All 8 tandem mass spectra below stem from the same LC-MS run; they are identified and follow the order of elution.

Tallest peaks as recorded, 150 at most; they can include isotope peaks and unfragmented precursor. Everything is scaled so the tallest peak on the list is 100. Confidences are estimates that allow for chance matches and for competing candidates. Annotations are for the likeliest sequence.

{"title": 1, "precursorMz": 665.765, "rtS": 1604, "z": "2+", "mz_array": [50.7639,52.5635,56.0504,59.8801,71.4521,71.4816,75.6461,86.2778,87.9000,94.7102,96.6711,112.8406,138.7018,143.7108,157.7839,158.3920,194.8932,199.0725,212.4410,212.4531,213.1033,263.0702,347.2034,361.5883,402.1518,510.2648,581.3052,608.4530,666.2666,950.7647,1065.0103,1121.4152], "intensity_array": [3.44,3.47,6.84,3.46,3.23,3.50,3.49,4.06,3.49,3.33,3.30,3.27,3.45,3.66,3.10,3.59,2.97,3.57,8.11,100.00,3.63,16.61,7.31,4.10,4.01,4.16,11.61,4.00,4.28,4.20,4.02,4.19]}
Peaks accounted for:
- 199.0725: b2-CH4SO
- 263.0702: b2
- 347.2034: y3
- 510.2648: y4
- 581.3052: y5
What it could be:
  M(ox)DGEDGEAYTAR | 0.90

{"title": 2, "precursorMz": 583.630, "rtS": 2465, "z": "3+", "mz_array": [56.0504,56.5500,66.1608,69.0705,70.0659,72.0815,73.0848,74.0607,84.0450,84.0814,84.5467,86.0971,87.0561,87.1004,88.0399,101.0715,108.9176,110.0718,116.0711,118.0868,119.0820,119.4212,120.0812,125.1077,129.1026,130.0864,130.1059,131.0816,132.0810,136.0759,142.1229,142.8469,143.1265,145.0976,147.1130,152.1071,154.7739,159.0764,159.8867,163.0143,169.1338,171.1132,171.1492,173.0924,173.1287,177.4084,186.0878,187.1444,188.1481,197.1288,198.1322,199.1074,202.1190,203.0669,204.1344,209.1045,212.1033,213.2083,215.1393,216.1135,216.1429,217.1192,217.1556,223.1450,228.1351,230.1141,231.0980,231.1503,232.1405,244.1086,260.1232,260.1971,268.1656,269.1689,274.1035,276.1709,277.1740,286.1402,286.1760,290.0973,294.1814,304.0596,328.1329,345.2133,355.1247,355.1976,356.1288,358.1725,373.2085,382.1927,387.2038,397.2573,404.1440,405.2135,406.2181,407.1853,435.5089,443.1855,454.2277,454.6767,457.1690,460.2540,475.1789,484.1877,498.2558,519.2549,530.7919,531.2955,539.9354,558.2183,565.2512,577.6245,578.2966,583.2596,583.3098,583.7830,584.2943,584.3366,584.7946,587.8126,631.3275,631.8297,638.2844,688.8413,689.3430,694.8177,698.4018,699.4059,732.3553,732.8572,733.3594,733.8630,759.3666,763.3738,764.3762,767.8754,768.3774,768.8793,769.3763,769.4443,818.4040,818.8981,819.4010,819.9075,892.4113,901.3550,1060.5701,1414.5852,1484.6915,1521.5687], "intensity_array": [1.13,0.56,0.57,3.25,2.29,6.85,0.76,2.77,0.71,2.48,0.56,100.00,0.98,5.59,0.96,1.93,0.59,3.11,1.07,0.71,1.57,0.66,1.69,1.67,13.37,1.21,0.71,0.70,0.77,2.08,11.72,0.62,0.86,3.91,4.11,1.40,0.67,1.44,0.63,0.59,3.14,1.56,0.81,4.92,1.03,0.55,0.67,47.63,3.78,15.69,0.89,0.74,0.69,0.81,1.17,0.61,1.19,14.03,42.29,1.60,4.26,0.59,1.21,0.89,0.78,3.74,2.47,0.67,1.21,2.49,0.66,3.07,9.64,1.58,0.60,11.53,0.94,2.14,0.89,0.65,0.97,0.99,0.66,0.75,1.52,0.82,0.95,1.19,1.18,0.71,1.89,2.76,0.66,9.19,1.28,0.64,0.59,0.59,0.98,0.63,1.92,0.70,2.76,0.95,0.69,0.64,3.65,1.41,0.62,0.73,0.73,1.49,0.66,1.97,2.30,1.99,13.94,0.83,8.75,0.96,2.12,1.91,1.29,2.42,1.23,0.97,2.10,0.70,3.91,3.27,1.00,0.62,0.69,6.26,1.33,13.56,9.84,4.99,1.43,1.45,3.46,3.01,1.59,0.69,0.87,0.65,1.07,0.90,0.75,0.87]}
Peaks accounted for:
- 70.0659: immonium P
- 74.0607: y1²⁺
- 84.0814: immonium K-NH3
- 86.0971: immonium L/I
- 87.0561: immonium N
- 87.1004: immonium L/I M+1
- 88.0399: immonium D
- 110.0718: immonium H
- 129.1026: y1-H2O
- 130.0864: y1-NH3
- 130.1059: y1-H2O M+1
- 131.0816: int AS-CO
- 145.0976: int TA-CO
- 147.1130: y1
- 159.0764: int AS
- 173.0924: int TA
- 187.1444: a2
- 188.1481: a2 M+1
- 197.1288: b2-H2O
- 198.1322: b2-H2O M+1
- 203.0669: int SD
- 209.1045: int HA
- 212.1033: int NP
- 215.1393: b2
- 216.1429: b2 M+1
- 260.1232: int TAS
- 260.1971: y2
- 268.1656: b3-H2O
- 269.1689: b3-H2O M+1
- 274.1035: int ASD
- 286.1760: b3
- 290.0973: int SDS
- 345.2133: a4
- 355.1976: b4-H2O
- 373.2085: b4
- 382.1927: int MLH
- 397.2573: y3
- 404.1440: int SDSN
- 530.7919: y10²⁺
- 531.2955: y10²⁺ M+1
- 577.6245: p-H2O³⁺
- 587.8126: y11²⁺
- 631.3275: y12²⁺
- 631.8297: y12²⁺ M+1
- 688.8413: y13²⁺
- 689.3430: y13²⁺ M+1
- 698.4018: y6
- 699.4059: y6 M+1
- 732.3553: y14²⁺
- 732.8572: y14²⁺ M+1
- 733.3594: y14²⁺ M+2
- 733.8630: y14²⁺ M+3
- 759.3666: y15-NH3²⁺
- 767.8754: y15²⁺
- 768.3774: y15²⁺ M+1
- 768.8793: y15²⁺ M+2
- 769.3763: y15²⁺ M+3
- 769.4443: y7
- 818.4040: y16²⁺
- 818.8981: y16²⁺ M+1
- 819.4010: y16²⁺ M+2
- 819.9075: y16²⁺ M+3
- 1060.5701: y10
What it could be:
  ITASDSNPGHAGMLHIK | 0.99

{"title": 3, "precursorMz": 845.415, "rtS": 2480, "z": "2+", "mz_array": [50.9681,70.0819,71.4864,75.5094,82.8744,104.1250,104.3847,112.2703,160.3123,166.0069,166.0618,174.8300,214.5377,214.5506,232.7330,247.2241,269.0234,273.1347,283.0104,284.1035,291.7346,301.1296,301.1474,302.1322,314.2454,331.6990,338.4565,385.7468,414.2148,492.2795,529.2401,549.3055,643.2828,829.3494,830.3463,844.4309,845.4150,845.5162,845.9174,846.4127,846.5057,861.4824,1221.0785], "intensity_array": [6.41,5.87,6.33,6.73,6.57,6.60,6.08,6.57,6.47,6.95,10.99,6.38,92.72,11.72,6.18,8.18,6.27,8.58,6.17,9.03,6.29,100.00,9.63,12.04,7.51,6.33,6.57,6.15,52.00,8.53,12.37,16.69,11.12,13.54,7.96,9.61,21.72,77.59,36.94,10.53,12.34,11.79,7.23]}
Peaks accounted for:
- 273.1347: a2
- 301.1296: b2
- 302.1322: b2 M+1
- 414.2148: b3
- 492.2795: y4
- 529.2401: b4
- 549.3055: y5
- 643.2828: b5
- 829.3494: b7
- 830.3463: b7 M+1
- 845.4150: p²⁺
- 845.9174: p²⁺ M+1
- 846.4127: p²⁺ M+2
- 861.4824: y8
What it could be:
  YHIDNADPSKGPTFK | 0.99

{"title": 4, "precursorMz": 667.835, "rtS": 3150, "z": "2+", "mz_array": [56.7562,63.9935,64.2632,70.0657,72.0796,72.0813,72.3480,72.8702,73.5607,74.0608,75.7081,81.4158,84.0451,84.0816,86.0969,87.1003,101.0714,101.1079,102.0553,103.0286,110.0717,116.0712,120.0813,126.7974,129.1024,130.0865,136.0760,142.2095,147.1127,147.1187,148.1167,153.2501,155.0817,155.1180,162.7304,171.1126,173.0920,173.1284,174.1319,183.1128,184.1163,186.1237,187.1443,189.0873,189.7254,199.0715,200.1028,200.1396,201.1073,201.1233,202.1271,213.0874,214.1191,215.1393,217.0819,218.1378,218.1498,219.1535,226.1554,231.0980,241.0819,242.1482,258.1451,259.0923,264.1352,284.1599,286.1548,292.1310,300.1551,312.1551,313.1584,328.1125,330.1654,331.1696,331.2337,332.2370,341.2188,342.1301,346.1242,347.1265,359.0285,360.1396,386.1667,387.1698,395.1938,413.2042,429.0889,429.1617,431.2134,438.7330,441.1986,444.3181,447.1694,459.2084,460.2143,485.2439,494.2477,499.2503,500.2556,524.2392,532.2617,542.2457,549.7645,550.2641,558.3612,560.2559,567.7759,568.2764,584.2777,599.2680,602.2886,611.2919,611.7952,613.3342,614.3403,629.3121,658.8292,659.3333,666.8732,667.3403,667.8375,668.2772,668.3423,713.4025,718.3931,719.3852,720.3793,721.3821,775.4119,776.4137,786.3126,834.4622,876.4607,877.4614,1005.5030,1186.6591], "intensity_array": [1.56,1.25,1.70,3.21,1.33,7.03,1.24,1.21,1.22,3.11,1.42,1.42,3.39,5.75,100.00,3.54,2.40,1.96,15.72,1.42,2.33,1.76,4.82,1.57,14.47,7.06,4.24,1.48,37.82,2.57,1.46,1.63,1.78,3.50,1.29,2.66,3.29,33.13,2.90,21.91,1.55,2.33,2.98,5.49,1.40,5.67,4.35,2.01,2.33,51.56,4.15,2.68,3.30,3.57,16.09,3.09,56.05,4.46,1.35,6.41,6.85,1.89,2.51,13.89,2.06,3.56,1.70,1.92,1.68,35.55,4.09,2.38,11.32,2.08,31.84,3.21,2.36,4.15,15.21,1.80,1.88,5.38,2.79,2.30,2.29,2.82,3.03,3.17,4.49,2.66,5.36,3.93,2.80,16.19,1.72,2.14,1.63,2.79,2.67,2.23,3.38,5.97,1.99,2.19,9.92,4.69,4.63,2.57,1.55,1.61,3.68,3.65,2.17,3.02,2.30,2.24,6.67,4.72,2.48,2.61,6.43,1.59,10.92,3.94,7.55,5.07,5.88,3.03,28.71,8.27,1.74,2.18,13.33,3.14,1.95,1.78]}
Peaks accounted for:
- 74.0608: immonium T
- 84.0451: immonium E-H2O
- 84.0816: immonium K-NH3
- 86.0969: immonium L/I
- 87.1003: immonium L/I M+1
- 101.1079: immonium K
- 102.0553: immonium E
- 129.1024: y1-H2O
- 130.0865: y1-NH3
- 147.1127: y1
- 148.1167: y1 M+1
- 173.1284: a2
- 174.1319: a2 M+1
- 183.1128: b2-H2O
- 184.1163: b2-H2O M+1
- 189.0873: int SE-CO
- 199.0715: int SE-H2O
- 200.1396: y2-H2O
- 201.1233: b2
- 202.1271: b2 M+1
- 213.0874: int ET-H2O
- 217.0819: int SE
- 218.1498: y2
- 219.1535: y2 M+1
- 231.0980: int ET
- 241.0819: int EE-H2O
- 259.0923: int EE
- 312.1551: b3-H2O
- 313.1584: b3-H2O M+1
- 328.1125: int SEE-H2O
- 330.1654: b3
- 331.1696: b3 M+1
- 331.2337: y3
- 332.2370: y3 M+1
- 341.2188: int NIL
- 342.1301: int EET-H2O
- 346.1242: int SEE
- 347.1265: int SEE M+1
- 360.1396: int EET
- 431.2134: a4
- 438.7330: y8²⁺
- 441.1986: b4-H2O
- 444.3181: y4
- 447.1694: int SEET
- 459.2084: b4
- 460.2143: b4 M+1
- 494.2477: y9-H2O²⁺
- 532.2617: a5
- 542.2457: b5-H2O
- 558.3612: y5
- 560.2559: b5
- 567.7759: y10²⁺
- 568.2764: y10²⁺ M+1
- 599.2680: b6-H2O
- 602.2886: y11-H2O²⁺
- 611.2919: y11²⁺
- 611.7952: y11²⁺ M+1
- 658.8292: p-H2O²⁺
- 659.3333: p-H2O²⁺ M+1
- 667.8375: p²⁺
- 718.3931: y6
- 775.4119: y7
- 776.4137: y7 M+1
- 876.4607: y8
- 877.4614: y8 M+1
- 1005.5030: y9
What it could be:
  LSEETGC(cam)NILAK | 0.99

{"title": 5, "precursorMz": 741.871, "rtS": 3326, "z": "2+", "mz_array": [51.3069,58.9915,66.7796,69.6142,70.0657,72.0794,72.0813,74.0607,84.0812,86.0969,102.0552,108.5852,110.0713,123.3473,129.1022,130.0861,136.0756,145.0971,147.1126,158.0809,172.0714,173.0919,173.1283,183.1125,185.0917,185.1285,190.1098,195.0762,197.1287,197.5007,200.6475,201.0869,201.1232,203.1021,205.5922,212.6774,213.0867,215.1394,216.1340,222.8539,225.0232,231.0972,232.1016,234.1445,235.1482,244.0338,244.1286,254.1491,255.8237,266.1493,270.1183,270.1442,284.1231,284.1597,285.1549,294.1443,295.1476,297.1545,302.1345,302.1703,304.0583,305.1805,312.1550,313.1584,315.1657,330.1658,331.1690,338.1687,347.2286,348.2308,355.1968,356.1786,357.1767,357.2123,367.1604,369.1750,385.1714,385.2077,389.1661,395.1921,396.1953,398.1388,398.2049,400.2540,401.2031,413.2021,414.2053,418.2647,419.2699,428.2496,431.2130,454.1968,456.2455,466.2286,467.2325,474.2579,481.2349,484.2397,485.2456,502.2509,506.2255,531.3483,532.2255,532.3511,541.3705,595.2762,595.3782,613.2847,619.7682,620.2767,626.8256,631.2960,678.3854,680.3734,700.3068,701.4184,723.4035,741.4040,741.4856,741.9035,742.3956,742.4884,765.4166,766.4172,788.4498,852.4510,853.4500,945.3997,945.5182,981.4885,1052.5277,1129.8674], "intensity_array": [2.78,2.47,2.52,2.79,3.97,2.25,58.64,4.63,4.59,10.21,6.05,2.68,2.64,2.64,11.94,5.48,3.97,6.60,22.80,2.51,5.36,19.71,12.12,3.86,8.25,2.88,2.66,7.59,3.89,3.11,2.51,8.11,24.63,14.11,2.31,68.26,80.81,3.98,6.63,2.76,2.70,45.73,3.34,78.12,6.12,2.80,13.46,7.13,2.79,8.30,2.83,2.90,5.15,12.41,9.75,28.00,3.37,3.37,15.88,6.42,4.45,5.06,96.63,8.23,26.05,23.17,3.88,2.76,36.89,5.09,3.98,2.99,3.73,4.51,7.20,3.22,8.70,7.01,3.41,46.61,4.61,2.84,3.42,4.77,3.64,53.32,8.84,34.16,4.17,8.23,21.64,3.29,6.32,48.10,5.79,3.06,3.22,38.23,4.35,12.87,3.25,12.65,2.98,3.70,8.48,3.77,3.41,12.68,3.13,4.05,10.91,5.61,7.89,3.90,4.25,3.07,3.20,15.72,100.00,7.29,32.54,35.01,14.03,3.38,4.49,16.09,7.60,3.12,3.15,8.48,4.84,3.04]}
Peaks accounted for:
- 72.0813: immonium V
- 74.0607: immonium T
- 84.0812: immonium K-NH3
- 86.0969: immonium L/I
- 102.0552: a1
- 129.1022: y1-H2O
- 130.0861: y1-NH3
- 145.0971: int TA-CO
- 147.1126: y1
- 173.0919: int TA
- 173.1283: int TV-CO
- 183.1125: int TV-H2O
- 185.1285: int IA
- 201.0869: int AE
- 201.1232: int TV
- 203.1021: a2
- 213.0867: b2-H2O
- 216.1340: y2-H2O
- 231.0972: b2
- 232.1016: b2 M+1
- 234.1445: y2
- 235.1482: y2 M+1
- 284.1231: int TAE-H2O
- 302.1345: int TAE
- 302.1703: a3
- 312.1550: b3-H2O
- 313.1584: b3-H2O M+1
- 330.1658: b3
- 331.1690: b3 M+1
- 347.2286: y3
- 348.2308: y3 M+1
- 389.1661: int TAES
- 400.2540: y4-H2O
- 401.2031: int VTAE
- 413.2021: b4-H2O
- 414.2053: b4-H2O M+1
- 418.2647: y4
- 419.2699: y4 M+1
- 431.2130: b4
- 474.2579: a5
- 484.2397: b5-H2O
- 485.2456: b5-H2O M+1
- 502.2509: b5
- 531.3483: y5
- 532.3511: y5 M+1
- 613.2847: b6-H2O
- 626.8256: y12²⁺
- 631.2960: b6
- 678.3854: y6
- 701.4184: y7-CH4SO
- 765.4166: y7
- 766.4172: y7 M+1
- 788.4498: y8-CH4SO
- 852.4510: y8
- 853.4500: y8 M+1
- 981.4885: y9
- 1052.5277: y10
What it could be:
  ETVTAESSM(ox)IALSK | 0.99

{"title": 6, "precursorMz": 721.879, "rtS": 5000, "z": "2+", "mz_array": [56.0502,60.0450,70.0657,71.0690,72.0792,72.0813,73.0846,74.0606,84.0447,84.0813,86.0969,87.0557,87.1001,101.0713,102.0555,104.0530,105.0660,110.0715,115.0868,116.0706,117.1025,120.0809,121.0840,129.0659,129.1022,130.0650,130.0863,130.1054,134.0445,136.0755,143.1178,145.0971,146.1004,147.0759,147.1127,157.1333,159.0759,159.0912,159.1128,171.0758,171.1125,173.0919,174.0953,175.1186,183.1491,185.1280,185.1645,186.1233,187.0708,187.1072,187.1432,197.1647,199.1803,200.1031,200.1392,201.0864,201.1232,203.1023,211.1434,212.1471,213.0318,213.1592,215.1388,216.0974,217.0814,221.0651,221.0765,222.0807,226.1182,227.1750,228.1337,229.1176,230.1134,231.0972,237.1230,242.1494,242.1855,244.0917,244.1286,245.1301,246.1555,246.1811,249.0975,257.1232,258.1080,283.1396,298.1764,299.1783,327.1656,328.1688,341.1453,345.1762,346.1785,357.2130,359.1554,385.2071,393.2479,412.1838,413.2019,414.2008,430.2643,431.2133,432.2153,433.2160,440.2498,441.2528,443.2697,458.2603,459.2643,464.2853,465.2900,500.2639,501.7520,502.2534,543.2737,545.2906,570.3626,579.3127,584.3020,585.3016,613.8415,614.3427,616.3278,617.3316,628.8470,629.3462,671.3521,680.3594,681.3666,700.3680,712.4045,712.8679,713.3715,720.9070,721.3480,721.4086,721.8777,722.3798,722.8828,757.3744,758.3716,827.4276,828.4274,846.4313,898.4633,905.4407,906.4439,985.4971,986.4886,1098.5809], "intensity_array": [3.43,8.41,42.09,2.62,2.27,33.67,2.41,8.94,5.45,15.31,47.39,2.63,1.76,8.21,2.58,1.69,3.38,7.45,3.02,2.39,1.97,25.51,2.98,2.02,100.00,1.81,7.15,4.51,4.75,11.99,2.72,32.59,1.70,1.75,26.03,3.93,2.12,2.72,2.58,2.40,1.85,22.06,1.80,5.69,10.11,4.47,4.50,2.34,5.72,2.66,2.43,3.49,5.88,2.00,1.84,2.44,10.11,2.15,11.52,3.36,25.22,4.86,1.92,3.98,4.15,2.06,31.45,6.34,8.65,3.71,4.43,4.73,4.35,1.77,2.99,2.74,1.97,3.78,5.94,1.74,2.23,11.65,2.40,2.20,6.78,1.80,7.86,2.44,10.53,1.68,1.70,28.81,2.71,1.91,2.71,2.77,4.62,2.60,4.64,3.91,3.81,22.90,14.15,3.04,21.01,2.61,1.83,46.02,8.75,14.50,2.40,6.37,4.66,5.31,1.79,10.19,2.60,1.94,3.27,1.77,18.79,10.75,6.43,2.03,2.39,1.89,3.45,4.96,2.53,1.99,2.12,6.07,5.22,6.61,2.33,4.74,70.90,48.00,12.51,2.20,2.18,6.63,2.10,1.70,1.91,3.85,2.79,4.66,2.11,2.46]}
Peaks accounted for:
- 60.0450: immonium S
- 72.0813: immonium V
- 73.0846: immonium V M+1
- 74.0606: a1
- 84.0813: immonium K-NH3
- 86.0969: immonium L/I
- 87.1001: immonium L/I M+1
- 120.0809: immonium F
- 121.0840: immonium F M+1
- 129.1022: y1-H2O
- 130.0863: y1-NH3
- 130.1054: y1-H2O M+1
- 147.1127: y1
- 217.0814: b2
- 246.1811: y2
- 327.1656: b3-H2O
- 328.1688: b3-H2O M+1
- 345.1762: b3
- 346.1785: b3 M+1
- 357.2130: int DKL
- 393.2479: y3
- 430.2643: a4
- 440.2498: b4-H2O
- 441.2528: b4-H2O M+1
- 458.2603: b4
- 459.2643: b4 M+1
- 464.2853: y4
- 465.2900: y4 M+1
- 545.2906: b5
- 579.3127: y5
- 613.8415: y11²⁺
- 614.3427: y11²⁺ M+1
- 616.3278: b6
- 617.3316: b6 M+1
- 671.3521: y12²⁺
- 680.3594: y6
- 681.3666: y6 M+1
- 712.8679: p-H2O²⁺
- 713.3715: p-H2O²⁺ M+1
- 721.8777: p²⁺
- 722.3798: p²⁺ M+1
- 722.8828: p²⁺ M+2
- 827.4276: y7
- 828.4274: y7 M+1
- 846.4313: b8-H2O
- 898.4633: y8
- 985.4971: y9
- 1098.5809: y10
What it could be:
  TDKLSAFTDAFVK | 0.99

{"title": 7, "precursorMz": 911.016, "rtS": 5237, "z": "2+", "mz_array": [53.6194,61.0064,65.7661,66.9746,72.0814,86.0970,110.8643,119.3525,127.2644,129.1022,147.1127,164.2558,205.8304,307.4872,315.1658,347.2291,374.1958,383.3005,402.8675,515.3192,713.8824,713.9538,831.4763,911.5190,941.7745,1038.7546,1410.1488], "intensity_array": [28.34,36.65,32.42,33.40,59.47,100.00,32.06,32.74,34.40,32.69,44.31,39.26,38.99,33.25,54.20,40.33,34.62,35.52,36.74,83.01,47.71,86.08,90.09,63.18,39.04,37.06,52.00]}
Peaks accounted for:
- 72.0814: immonium V
- 86.0970: immonium L/I
- 129.1022: y1-H2O
- 147.1127: y1
- 315.1658: b3
- 347.2291: y3
- 515.3192: y5
What it could be:
  INSVVFFGLSNKPASIK | 0.90

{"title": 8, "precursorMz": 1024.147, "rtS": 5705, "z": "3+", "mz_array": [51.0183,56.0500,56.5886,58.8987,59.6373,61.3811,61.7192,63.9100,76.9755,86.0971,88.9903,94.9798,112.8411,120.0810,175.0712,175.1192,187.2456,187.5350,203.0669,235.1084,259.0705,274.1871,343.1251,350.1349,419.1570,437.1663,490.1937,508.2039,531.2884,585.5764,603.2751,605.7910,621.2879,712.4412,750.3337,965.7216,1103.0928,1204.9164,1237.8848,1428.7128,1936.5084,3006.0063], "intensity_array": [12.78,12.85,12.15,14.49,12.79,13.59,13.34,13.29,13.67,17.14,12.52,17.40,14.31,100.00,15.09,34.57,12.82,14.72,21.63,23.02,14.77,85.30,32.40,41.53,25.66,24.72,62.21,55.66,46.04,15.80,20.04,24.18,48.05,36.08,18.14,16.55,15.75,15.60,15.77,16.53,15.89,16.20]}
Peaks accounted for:
- 86.0971: immonium L/I
- 120.0810: immonium F
- 175.0712: a2
- 175.1192: y1
- 203.0669: b2
- 235.1084: int FS
- 274.1871: y2
- 350.1349: b3
- 419.1570: b4-H2O
- 437.1663: b4
- 490.1937: b5-H2O
- 508.2039: b5
- 531.2884: y4
- 603.2751: b6-H2O
- 605.7910: y10²⁺
- 621.2879: b6
- 750.3337: b7
What it could be:
  SDFSALENQFGGGSHNVINHLEADQEVR | 0.90

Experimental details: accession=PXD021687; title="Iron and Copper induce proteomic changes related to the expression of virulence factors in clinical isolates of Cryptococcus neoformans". Sample organism: Cryptococcus neoformans VNI. The study asks how combined iron and copper exposure changes the cytoplasmic proteome of two clinical isolates of Cryptococcus neoformans var. grubii VNI with high and low pathogenicity. Each isolate was grown in minimal medium with or without 50 µM iron plus 500 µM copper, in four biological replicates, and the conditions were compared by label-free quantitative proteomics. The sample: strain: clinical isolate 2807 (VNI); material: cytoplasmic protein extract of yeast cells; medium: minimal medium. Digestion protease: trypsin. The measurements were made on Q Exactive HF.